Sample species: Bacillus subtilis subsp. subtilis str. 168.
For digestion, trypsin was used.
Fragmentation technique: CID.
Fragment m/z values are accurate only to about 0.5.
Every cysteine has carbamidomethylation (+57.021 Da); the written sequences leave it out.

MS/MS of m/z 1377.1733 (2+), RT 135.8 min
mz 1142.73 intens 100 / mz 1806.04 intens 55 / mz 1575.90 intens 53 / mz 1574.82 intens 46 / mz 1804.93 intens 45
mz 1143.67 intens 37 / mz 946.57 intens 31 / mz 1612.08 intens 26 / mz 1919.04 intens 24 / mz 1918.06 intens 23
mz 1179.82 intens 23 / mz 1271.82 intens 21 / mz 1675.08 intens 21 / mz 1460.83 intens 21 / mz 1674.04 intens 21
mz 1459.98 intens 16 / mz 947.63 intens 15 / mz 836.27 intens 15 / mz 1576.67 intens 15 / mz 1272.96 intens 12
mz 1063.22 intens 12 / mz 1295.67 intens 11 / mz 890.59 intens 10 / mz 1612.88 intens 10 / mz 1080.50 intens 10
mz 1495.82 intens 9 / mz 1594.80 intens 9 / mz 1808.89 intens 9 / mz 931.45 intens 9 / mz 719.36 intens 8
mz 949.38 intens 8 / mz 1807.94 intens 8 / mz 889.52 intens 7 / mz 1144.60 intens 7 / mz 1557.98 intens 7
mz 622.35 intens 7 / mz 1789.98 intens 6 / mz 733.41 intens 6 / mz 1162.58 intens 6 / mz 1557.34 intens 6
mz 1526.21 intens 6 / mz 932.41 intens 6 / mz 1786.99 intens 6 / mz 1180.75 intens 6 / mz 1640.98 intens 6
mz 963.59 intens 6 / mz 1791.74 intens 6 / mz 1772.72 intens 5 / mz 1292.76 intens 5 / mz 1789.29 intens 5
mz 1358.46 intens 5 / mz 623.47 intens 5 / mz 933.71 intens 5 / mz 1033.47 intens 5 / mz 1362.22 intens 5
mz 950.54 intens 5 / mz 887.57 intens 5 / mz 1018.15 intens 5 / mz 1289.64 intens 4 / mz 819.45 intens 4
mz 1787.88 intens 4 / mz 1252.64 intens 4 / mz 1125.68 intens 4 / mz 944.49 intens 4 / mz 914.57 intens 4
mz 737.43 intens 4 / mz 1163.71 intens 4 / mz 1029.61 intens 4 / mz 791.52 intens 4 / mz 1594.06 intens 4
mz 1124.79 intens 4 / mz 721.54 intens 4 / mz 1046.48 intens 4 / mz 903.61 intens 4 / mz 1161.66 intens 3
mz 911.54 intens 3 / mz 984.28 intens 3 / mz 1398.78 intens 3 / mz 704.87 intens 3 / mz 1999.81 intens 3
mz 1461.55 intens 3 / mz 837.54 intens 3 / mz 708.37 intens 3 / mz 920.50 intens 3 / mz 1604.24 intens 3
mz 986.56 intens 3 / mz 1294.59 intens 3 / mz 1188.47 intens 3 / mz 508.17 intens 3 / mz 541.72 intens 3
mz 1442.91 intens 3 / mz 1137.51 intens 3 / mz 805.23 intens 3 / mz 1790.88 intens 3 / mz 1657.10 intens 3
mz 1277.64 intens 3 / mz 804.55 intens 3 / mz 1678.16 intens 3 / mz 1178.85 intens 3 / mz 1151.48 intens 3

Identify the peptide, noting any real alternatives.
1) SENQYDVIMVDSTEPVGPAVNLFTK | almost certain

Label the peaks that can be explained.
ion	m/z
b6-H2O	719.36
y6	721.54
b6	737.43
b7-NH3	819.45
b7	836.27
y16(2+)	837.54
y8	889.52
b8-H2O	931.45
y9	946.57
y9 M+1	947.63
b8	949.38
b8 M+1	950.54
b9	1080.50
y11-H2O	1124.79
y11-NH3	1125.68
y11	1142.73
y11 M+1	1143.67
a10	1151.48
b10-H2O	1161.66
b10-NH3	1162.58
b10-NH3 M+1	1163.71
b10	1179.82
b10 M+1	1180.75
y12	1271.82
y12 M+1	1272.96
b11-NH3	1277.64
b11	1294.59
y14-NH3	1442.91
y14	1459.98
y15	1574.82
y15 M+1	1575.90
b14-NH3	1594.80
y16	1674.04
y16 M+1	1675.08
y17-H2O	1786.99
b16-H2O	1789.98
y17	1804.93
y17 M+1	1806.04
b16	1807.94
b16 M+1	1808.89
y18	1918.06
y18 M+1	1919.04

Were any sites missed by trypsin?
Zero missed sites.

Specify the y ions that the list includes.
y6, y8, y9, y11, y12, y14, y15, y16, y17 and y18.

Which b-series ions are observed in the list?
b6, b7, b8, b9, b10, b11 and b16.